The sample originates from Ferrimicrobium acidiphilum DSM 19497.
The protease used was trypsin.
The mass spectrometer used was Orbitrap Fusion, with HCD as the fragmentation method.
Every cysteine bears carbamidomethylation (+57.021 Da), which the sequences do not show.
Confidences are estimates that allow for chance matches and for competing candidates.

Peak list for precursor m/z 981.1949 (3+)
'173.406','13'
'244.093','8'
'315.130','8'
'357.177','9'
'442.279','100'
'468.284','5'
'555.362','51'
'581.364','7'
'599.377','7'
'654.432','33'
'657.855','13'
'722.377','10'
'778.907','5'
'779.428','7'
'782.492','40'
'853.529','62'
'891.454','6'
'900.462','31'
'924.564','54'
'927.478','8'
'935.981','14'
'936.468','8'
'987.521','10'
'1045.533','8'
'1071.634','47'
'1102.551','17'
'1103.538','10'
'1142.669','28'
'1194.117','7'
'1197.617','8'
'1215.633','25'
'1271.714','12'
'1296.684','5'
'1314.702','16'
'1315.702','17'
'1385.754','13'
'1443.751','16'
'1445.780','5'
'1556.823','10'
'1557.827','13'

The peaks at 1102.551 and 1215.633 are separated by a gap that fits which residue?
With a residue mass of 113.084, leucine or isoleucine (L/I) matches the gap of 113.082.

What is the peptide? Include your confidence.
LTGLTIEQMDIVELNEAFAAQVLPVAR
Confidence: 99%
Next best: nothing close

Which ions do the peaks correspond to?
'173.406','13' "n/a"
'244.093','8' "internal NE"
'315.130','8' "internal NEA"
'357.177','9' "internal ELN"
'442.279','100' "y4"
'468.284','5' "b5-H2O"
'555.362','51' "y5"
'581.364','7' "b6-H2O"
'599.377','7' "b6"
'654.432','33' "y6"
'657.855','13' "n/a"
'722.377','10' "n/a"
'778.907','5' "n/a"
'779.428','7' "n/a"
'782.492','40' "y7"
'853.529','62' "y8"
'891.454','6' "n/a"
'900.462','31' "n/a"
'924.564','54' "y9"
'927.478','8' "n/a"
'935.981','14' "n/a"
'936.468','8' "n/a"
'987.521','10' "b9"
'1045.533','8' "n/a"
'1071.634','47' "y10"
'1102.551','17' "b10"
'1103.538','10' "n/a"
'1142.669','28' "y11"
'1194.117','7' "n/a"
'1197.617','8' "b11-H2O"
'1215.633','25' "b11"
'1271.714','12' "y12"
'1296.684','5' "b12-H2O"
'1314.702','16' "b12"
'1315.702','17' "b12 iso1"
'1385.754','13' "y13"
'1443.751','16' "b13"
'1445.780','5' "n/a"
'1556.823','10' "b14"
'1557.827','13' "b14 iso1"

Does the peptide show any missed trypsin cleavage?
No, none.

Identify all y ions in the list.
y4, y5, y6, y7, y8, y9, y10, y11, y12 and y13.

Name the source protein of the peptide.
Beta-ketoadipyl-CoA thiolase (pcaF2, A0A0D8FSY7), residues 296 to 322.

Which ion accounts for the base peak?
mz=442.279; ion=y4; description=the last 4 residues (PVAR), charge 1+